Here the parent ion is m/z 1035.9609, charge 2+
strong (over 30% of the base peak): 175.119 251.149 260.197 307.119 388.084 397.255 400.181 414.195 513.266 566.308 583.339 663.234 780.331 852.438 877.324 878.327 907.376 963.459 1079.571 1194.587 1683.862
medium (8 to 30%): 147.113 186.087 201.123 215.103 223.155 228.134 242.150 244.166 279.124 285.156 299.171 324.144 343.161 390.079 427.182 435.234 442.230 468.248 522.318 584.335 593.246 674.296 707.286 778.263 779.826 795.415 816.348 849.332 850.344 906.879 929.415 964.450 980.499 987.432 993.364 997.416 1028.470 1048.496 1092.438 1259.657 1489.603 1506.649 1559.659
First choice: VDINAPDVDVQGPDWHLK with an iron(III) ion in place of three protons (+52.911 Da) (unlocalised) 90%
Assignments: 147.113 [y_1] | 260.197 [y_2] | 397.255 [y_3] | 583.339 [y_4] | 795.415 [y_6] | 852.438 [y_7] | 980.499 [y_8] | 1079.571 [y_9] | 1194.587 [y_10] | 779.826 [y_13^2] | 215.103 [b_2] | 442.230 [b_4] | 513.266 [b_5] | 778.263 [b_7] | 877.324 [b_8] | 566.308 [y_4-17] | 963.459 [y_8-17] | 849.332 [a_8] | 285.156 [VQG internal] | 299.171 [INA internal] | 343.161 [DIN internal] | 400.181 [DVQG internal] | 414.195 [DINA internal] | 878.327 [b_8 isotope]

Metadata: Species in the dataset: Homo sapiens and Mus musculus. Protease used: trypsin. Recorded on Q Exactive.